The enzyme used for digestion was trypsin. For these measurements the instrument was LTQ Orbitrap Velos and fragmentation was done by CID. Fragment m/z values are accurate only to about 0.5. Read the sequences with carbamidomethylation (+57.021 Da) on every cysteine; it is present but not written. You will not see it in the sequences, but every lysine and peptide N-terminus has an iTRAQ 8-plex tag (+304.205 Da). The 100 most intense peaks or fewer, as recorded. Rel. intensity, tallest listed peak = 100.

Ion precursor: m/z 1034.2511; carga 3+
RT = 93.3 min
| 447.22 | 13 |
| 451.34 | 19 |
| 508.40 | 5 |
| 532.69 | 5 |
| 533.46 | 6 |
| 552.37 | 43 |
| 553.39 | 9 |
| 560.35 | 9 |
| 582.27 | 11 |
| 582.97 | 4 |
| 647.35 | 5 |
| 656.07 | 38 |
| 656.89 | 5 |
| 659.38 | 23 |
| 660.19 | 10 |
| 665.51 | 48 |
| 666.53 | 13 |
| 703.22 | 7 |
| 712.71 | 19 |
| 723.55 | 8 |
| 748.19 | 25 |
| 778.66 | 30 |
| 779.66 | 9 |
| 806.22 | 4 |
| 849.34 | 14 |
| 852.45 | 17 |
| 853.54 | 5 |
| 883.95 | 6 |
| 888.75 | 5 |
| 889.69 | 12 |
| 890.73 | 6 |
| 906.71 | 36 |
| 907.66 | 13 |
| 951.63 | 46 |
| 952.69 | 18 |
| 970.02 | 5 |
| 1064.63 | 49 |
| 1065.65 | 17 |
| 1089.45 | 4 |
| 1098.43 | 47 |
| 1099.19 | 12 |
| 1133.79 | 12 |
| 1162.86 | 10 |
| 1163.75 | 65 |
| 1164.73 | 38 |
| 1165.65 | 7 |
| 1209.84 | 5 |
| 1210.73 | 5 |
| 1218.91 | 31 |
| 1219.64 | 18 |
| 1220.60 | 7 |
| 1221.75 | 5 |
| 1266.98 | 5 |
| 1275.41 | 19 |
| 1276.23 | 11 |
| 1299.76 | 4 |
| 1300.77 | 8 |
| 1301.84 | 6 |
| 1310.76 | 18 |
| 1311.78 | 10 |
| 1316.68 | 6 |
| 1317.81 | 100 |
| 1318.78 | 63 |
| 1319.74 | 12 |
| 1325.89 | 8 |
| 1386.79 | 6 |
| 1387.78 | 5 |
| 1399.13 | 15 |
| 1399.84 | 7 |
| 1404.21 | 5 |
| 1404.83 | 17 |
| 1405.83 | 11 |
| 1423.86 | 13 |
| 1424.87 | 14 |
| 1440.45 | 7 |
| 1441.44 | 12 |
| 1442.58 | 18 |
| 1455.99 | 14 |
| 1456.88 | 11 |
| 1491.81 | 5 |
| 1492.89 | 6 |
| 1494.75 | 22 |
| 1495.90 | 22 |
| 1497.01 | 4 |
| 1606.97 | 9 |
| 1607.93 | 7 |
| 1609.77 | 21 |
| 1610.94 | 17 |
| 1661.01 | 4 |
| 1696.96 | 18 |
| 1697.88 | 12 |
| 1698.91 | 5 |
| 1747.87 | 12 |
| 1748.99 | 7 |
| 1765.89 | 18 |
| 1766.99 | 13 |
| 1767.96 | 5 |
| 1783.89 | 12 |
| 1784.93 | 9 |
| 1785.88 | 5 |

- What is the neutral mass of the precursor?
  The calculation (m/z − 1.00728) × 3 returns 3099.731 Da.

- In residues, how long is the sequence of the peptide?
  Its length is 23 residues.

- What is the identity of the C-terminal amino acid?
  K (lysine).

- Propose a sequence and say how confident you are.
  LAAYEVLVM(ox)LADSSPSNLQIITK
Reliability: 99%

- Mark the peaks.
  451.34  y1+
552.37  y2+
553.39  y2+ isotope
560.35  b3+
656.07  b9++
659.38  y9++
665.51  y3+
666.53  y3+ isotope
723.55  b4+
748.19  b11++
778.66  y4+
779.66  y4+ isotope
849.34  b13++
852.45  b5+
853.54  b5+ isotope
906.71  y5+
907.66  y5+ isotope
951.63  b6+
952.69  b6+ isotope
970.02  y15++
1064.63  b7+
1065.65  b7+ isotope
1098.43  b18++
1133.79  y7+
1163.75  b8+
1164.73  b8+ isotope
1209.84  b20-H2O++
1218.91  b20++
1275.41  b21++
1299.76  y9-H2O+
1300.77  y9-NH3+
1301.84  y9-NH3+ isotope
1310.76  b9+
1311.78  b9+ isotope
1317.81  y9+
1318.78  y9+ isotope
1325.89  b22++
1386.79  y10-H2O+
1387.78  y10-H2O+ isotope
1404.83  y10+
1423.86  b10+
1424.87  b10+ isotope
1491.81  y11+
1492.89  y11+ isotope
1494.75  b11+
1495.90  b11+ isotope
1606.97  y12+
1607.93  y12+ isotope
1609.77  b12+
1610.94  b12+ isotope
1696.96  b13+
1697.88  b13+ isotope
1783.89  b14+
1784.93  b14+ isotope